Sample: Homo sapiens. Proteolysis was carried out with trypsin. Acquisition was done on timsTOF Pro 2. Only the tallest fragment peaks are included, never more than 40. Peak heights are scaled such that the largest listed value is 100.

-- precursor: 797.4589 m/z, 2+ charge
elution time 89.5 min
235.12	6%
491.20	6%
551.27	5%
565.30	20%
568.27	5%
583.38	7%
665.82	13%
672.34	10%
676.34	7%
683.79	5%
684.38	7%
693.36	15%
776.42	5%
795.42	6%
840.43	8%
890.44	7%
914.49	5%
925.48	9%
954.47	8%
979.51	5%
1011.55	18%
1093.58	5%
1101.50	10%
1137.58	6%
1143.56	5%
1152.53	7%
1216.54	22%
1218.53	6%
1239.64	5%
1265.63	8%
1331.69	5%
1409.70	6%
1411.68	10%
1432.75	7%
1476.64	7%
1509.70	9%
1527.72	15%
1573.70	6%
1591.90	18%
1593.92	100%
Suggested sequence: LLKDLPELALDTPR (90%)
Monoisotopic mass: 1592.9138 Da
Precursor mass error: -6.6 ppm
Matched intensity: 33%
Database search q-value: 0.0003
Stretches of unproven order: D4-L5, E7-R14
Assigned peaks:
prec	1593.92
y9	1011.55
y12++	684.38
b5	583.38
y8	914.49
y11	1239.64